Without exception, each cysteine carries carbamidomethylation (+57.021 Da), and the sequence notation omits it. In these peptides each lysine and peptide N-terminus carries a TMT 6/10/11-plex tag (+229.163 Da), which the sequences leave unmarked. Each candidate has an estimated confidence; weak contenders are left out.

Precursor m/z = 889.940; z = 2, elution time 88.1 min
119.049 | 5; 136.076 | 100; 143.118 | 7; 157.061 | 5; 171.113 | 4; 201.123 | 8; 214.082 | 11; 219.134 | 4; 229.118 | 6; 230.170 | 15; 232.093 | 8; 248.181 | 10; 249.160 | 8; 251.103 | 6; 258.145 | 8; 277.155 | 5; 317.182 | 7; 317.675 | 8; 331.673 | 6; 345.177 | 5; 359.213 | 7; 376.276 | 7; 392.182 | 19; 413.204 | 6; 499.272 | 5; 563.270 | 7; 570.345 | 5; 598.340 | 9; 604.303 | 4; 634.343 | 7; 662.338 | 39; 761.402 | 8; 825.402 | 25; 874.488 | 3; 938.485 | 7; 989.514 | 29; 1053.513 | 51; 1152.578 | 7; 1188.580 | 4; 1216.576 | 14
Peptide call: EM[Oxidation]GVYLDYISSGLS, near certain
PTMs: oxidation on M2
Chemical formula: C76[13C]4H124N15[15N]O27S
Theoretical neutral mass: 1777.8647 Da
Bond coverage: 8 of 13
Protein's organism: Synechococcus sp.
Order not shown by the fragments: M2-G3, I9-G12, L13-S14
Fragment assignments: [(219.134, "y2"), (359.213, "b1"), (563.270, "b3"), (662.338, "b4"), (825.402, "b5"), (938.485, "b6"), (1053.513, "b7"), (1216.576, "b8"), (201.123, "y2-H2O"), (258.145, "y3-H2O"), (345.177, "y4-H2O"), (499.272, "b3-CH4SO"), (598.340, "b4-CH4SO"), (761.402, "b5-CH4SO"), (874.488, "b6-CH4SO"), (989.514, "b7-CH4SO"), (1152.578, "b8-CH4SO"), (634.343, "a4"), (1188.580, "a8"), (143.118, "internal GL-CO"), (171.113, "internal GL"), (214.082, "internal SSG-H2O"), (229.118, "internal LD"), (232.093, "internal SSG"), (249.160, "internal YL-CO"), (277.155, "internal YL"), (392.182, "internal YLD"), (136.076, "immonium Y"), (230.170, "tag ion")]

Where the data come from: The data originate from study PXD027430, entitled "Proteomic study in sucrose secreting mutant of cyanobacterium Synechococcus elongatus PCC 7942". Sample organism: Synechococcus elongatus PCC 7942 = FACHB-805. Experimental condition: strain: PCC 7942. Protease: trypsin. Spectra from Q Exactive HF.